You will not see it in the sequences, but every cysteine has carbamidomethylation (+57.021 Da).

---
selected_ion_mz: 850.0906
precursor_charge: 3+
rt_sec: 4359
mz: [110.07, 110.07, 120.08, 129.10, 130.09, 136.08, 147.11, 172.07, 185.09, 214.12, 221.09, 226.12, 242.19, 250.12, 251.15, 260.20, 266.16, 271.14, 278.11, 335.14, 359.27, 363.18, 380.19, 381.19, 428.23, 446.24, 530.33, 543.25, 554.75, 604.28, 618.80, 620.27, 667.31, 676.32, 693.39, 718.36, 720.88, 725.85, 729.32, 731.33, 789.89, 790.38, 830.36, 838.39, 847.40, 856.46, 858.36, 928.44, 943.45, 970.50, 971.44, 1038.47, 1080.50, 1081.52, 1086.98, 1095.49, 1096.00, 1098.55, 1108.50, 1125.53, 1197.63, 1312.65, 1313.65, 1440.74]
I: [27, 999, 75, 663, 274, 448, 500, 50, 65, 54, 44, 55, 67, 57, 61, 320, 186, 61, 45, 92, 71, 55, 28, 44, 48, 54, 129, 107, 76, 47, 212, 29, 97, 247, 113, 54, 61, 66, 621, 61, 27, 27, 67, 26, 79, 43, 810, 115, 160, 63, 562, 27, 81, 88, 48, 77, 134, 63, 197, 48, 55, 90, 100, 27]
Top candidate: (ac)-AASRDADEIHKDVQNYYGNVLK
How sure: strong
Close rivals: none found
Chemical formula: C110H170N32O38
Monoisotopic mass: 2547.2354 Da
Precursor error: +5.7 ppm
Matched intensity: 92%
Bonds covered: 18 of 21
Taxon: Mus musculus
Order not shown by the fragments: A1-A2, S3-R4, A6-D7
Annotated peaks: {"y1": 147.11, "y2": 260.20, "y3": 359.27, "y5": 530.33, "y6": 693.39, "y7": 856.46, "y8": 970.50, "y9": 1098.55, "y10": 1197.63, "y11": 1312.65, "y12": 1440.74, "y12++": 720.88, "b2": 185.09, "b4": 428.23, "b5": 543.25, "b7": 729.32, "b8": 858.36, "b9": 971.44, "b10": 1108.50, "b10++": 554.75, "b11++": 618.80, "b12++": 676.32, "b13++": 725.85, "b16++": 928.44, "b18++": 1038.47, "b19++": 1095.49, "y1-H2O": 129.10, "y1-NH3": 130.09, "y2-H2O": 242.19, "b12-H2O++": 667.31, "b15-NH3++": 838.39, "b19-NH3++": 1086.98, "a8": 830.36, "a9": 943.45, "a10": 1080.50, "GN internal": 172.07, "NV internal": 214.12, "YG internal": 221.09, "NY-CO internal": 250.12, "IH internal": 251.15, "HK internal": 266.16, "GNV internal": 271.14, "NY internal": 278.11, "YGN internal": 335.14, "EIH internal": 380.19, "HKD internal": 381.19, "immonium H": 110.07, "immonium Y": 136.08, "b19++ isotope": 1096.00, "y11 isotope": 1313.65}

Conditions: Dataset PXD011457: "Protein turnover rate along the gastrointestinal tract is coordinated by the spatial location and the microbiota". Source species: Mus musculus. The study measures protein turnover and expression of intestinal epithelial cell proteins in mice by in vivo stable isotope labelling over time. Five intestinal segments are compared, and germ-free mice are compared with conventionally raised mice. Experimental condition: fraction: SAX fraction pH 3. The digesting enzyme was trypsin. How were the ions fragmented? By HCD.